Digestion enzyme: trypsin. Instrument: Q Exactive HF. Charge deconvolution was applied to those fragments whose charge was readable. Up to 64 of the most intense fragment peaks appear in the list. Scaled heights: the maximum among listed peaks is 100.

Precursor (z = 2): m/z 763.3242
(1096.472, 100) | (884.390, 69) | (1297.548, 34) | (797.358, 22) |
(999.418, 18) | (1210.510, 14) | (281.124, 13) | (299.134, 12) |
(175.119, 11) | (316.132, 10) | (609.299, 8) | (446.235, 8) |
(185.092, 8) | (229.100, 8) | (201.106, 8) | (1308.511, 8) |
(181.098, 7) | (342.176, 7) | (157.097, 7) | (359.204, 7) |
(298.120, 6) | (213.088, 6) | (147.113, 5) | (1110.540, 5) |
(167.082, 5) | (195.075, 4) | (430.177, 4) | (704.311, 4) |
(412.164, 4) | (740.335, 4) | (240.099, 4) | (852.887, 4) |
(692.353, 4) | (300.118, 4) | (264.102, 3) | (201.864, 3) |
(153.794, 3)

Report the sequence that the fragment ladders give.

Precursor record: m/z 763.3242 | charge 2+ | neutral mass 1524.634 Da.

The y series goes from the C-terminus, and its starting value is water plus a proton (19.018):
y1 175.119: +156.101 = R
y3 359.204: +184.085 = possibly P + S (order not shown)
y4 446.235: +87.031 = S
y5 609.299: +163.064 = Y
y6 740.335: +131.036 = M
y7 797.358: +57.023 = G
y8 884.390: +87.032 = S
y9 999.418: +115.028 = D
y10 1096.472: +97.054 = P
y11 1210.510: +114.038 = N
y12 1297.548: +87.038 = S
Step from the final y ion to the whole peptide (MH+): 228.09 = possibly D + L/I, or E + V, or M + P, or N + N (order not shown)

Take a proton (1.007) as the start and read the b series from the N-terminus:
b2 229.100: +228.093 = possibly D + L/I, or E + V, or M + P, or N + N (order not shown)
b3 316.132: +87.032 = S
b4 430.177: +114.045 = N

These steps get as far as (228.093 Da)SNPDSGMYS(184.085 Da)R, leaving the gaps open.

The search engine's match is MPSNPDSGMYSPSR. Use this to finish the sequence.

228.093: MP, 228.093 by calculation
184.085: PS, 184.085 by calculation
Calculated mass 1524.634 Da; observed 1524.634 Da.

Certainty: 99%
Fragment ions: 157.097 is int. PS-CO, 167.082 is int. PS-H2O, 175.119 is y1+, 185.092 is int. PS, 201.106 is a2+, 213.088 is int. PD, 229.100 is b2+, 281.124 is int. PSN-H2O, 298.120 is b3-H2O+, 299.134 is int. PSN, 300.118 is int. PDS, 316.132 is b3+, 342.176 is y3-NH3+, 359.204 is y3+, 412.164 is b4-H2O+, 430.177 is b4+, 446.235 is y4+, 609.299 is y5+, 740.335 is y6+, 797.358 is y7+, 884.390 is y8+, 999.418 is y9+, 1096.472 is y10+, 1210.510 is y11+, 1297.548 is y12+